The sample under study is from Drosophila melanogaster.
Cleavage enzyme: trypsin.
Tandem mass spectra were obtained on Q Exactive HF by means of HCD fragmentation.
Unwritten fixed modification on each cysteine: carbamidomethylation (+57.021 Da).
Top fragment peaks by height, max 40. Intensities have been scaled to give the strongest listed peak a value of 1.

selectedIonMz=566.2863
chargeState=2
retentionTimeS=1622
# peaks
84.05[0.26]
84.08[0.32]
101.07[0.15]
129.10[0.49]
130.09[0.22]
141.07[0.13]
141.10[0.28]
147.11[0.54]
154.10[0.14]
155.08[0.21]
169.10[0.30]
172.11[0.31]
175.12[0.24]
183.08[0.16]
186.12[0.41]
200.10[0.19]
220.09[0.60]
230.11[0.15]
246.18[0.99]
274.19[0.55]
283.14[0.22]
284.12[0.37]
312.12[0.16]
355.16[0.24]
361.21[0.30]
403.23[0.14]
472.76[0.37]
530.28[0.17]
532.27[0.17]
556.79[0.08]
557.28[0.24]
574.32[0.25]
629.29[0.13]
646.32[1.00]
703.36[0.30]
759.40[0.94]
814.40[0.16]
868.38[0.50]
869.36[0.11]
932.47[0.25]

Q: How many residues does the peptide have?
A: Length: 10 residues.

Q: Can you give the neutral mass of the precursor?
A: With 1.00728 as the proton mass, (m/z − 1.00728) × 2 = 1130.558 Da.

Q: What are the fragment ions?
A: y1 (147.11), y2 (246.18), y3 (361.21), y5 (574.32), y6 (703.36), y8 (932.47), b2 (200.10), y1-H2O (129.10), y1-NH3 (130.09), y7-NH3 (814.40), b2-NH3 (183.08), b3-H2O (283.14), b3-NH3 (284.12), b8-H2O (868.38), b8-NH3 (869.36), a1 (101.07), a2 (172.11), precursor-H2O++ (557.28), internal TQ (230.11), immonium E-H2O (84.05), immonium K-NH3 (84.08)

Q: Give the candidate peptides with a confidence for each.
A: QATQENVDVK, probability 99%